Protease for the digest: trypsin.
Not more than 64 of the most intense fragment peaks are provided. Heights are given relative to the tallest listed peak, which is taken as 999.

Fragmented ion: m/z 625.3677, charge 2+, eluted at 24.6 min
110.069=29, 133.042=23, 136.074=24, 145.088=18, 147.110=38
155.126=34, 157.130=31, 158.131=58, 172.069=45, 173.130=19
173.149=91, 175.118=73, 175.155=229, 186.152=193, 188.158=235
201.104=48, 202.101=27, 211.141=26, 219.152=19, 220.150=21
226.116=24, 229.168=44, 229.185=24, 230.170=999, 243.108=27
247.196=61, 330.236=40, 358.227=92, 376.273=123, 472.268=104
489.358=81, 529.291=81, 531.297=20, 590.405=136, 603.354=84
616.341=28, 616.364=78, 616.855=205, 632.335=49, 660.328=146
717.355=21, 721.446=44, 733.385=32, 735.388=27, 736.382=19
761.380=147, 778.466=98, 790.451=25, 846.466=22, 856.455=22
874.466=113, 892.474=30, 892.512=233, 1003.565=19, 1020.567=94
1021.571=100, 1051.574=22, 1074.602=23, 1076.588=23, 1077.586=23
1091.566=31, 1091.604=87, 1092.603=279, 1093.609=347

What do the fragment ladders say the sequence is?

The 2+ precursor at m/z 625.3677 corresponds to a neutral mass of 1248.721 Da.

For the y series, read from the C-terminus and start from water plus a proton (19.018):
y1 376.273: +357.255 = K(+229.16)
y2 489.358: +113.085 = L/I
y3 590.405: +101.047 = T
y4 721.446: +131.041 = M
y5 778.466: +57.020 = G
y6 892.512: +114.046 = N
Whole peptide (MH+) minus the last y ion: 357.22 = Q with the terminal +229.16

b series, reading in from the N-terminus, initial value a proton (1.007):
b1 358.227: +357.220 = Q with the terminal +229.16
b2 472.268: +114.041 = N
b3 529.291: +57.023 = G
b4 660.328: +131.037 = M
b5 761.380: +101.052 = T
b6 874.466: +113.086 = L/I
Step from the last b ion to MH+ less water: 357.25 = K(+229.16)

The matched peptide is [+229.1629]-QNGMTIK[+229.1629], calculated mass 1248.727 Da. The ladders do not distinguish L from I.

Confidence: 0.99
Peak labels:
| m/z | ion |
|---|---|
| 230.170 | tag ion |
| 892.512 | y6 |
| 616.855 | precursor-17^2 |
| 761.380 | b5 |
| 660.328 | b4 |
| 590.405 | y3 |
| 376.273 | y1 |
| 874.466 | b6 |
| 472.268 | b2 |
| 778.466 | y5 |
| 358.227 | b1 |
| 529.291 | b3 |
| 489.358 | y2 |
| 616.364 | precursor-18^2 |
| 632.335 | a4 |
| 721.446 | y4 |
| 330.236 | a1 |
| 733.385 | a5 |
| 856.455 | b6-18 |
| 846.466 | a6 |